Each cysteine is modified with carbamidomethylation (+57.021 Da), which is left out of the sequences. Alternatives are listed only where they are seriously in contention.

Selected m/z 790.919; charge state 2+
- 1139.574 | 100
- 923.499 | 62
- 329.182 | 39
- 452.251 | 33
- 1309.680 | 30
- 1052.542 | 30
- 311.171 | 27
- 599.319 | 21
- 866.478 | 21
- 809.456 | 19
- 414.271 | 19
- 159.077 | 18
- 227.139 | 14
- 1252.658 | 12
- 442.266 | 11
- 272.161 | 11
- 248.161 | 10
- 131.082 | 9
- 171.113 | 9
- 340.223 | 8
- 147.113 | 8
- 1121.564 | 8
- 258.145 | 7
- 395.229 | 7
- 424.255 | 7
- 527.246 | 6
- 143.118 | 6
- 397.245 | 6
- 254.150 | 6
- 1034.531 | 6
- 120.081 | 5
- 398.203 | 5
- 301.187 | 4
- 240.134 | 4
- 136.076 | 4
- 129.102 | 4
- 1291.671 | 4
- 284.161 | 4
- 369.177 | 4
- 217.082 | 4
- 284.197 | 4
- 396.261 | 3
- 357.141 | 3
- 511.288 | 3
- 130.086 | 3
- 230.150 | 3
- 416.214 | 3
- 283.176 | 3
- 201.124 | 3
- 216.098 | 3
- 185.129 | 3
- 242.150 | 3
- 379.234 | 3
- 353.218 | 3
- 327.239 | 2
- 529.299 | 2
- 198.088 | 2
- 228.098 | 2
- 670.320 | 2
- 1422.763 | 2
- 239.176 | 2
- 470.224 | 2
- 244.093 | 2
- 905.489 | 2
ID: SALGLSEGGPLFGFTK
Estimated probability: 0.99
Modifications: none
Elemental formula: C73H113N17O22
Explained intensity: 88%
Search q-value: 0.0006
Ion assignments: imm. F (120.08), y1-H2O (129.10), y1-NH3 (130.09), a2 (131.08), internal-LG-CO (143.12), y1 (147.11), b2 (159.08), internal-LG (171.11), internal-AL (185.13), internal-LS (201.12), internal-SE (217.08), y2-H2O (230.15), internal-GLS-H2O (240.13), internal-ALG (242.15), internal-EGG (244.09), y2 (248.16), b3-H2O (254.15), internal-GLS (258.15), b3 (272.16), internal-LGL (284.20), a4 (301.19), b4-H2O (311.17), b4 (329.18), y3 (395.23), a5 (414.27), b5-H2O (424.26), b5 (442.27), y4 (452.25), b6-H2O (511.29), b6 (529.30), y5 (599.32), y7 (809.46), y8 (866.48), y9-H2O (905.49), y9 (923.50), y10-H2O (1034.53), y10 (1052.54), y11-H2O (1121.56), y11 (1139.57), y12 (1252.66), y13-H2O (1291.67), y13 (1309.68), y14 (1422.76)

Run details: The specimen is from Nicotiana benthamiana. Conditions of this sample: material: leaf; extract: streptavidin-enriched biotinylated proteins; treatment: biotin labelling; method: Q Exactive HF, top7; pooled peak list. The digesting enzyme was trypsin. The software merged each recognised isotope cluster into one peak at charge 1.